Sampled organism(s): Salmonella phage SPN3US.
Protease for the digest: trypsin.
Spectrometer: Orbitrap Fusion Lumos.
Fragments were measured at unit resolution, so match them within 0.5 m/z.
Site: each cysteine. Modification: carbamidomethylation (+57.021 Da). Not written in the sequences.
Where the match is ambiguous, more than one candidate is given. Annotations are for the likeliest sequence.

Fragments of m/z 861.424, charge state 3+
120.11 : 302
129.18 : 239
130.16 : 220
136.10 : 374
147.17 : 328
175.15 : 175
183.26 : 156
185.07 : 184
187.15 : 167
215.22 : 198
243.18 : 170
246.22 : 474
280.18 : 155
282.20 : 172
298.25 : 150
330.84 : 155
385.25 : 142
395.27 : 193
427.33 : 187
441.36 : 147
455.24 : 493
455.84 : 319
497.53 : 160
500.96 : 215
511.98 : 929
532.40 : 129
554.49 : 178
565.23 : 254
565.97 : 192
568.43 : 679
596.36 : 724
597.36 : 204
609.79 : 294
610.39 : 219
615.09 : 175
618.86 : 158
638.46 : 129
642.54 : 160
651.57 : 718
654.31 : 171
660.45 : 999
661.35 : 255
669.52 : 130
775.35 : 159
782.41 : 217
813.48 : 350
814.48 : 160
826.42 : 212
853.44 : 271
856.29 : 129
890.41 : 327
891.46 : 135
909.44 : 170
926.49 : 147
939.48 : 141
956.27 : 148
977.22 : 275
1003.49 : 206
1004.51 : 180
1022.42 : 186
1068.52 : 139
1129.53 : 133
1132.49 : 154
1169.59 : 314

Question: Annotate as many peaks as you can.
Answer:
y_1 +R: 175.15
y_2 +A: 246.22
y_5^2 +AM(ox)V: 282.20
y_6 +P: 660.45
y_6^2: 330.84
y_7 +D: 775.35
y_8 +D: 890.41
y_9 +I: 1003.49
y_10 +E: 1132.49
b_3 +AAH: 280.18
b_4 +D: 395.27
b_8: 909.44
b_8^2: 455.24
b_9 +L: 1022.42
b_9^2: 511.98
b_10^2 +L: 568.43
b_11^2 +T: 618.86
b_12^2 +T: 669.52
b_15^3 +LEI: 565.23
imm(F): 120.11
y_6+i: 661.35

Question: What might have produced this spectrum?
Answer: AAHDFTHELLTTLEIDDPAM(ox)VAR, 99%

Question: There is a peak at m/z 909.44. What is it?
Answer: The annotation at m/z 909.44 is b_8, which stands for the first 8 residues (AAHDFTHE), charge 1+.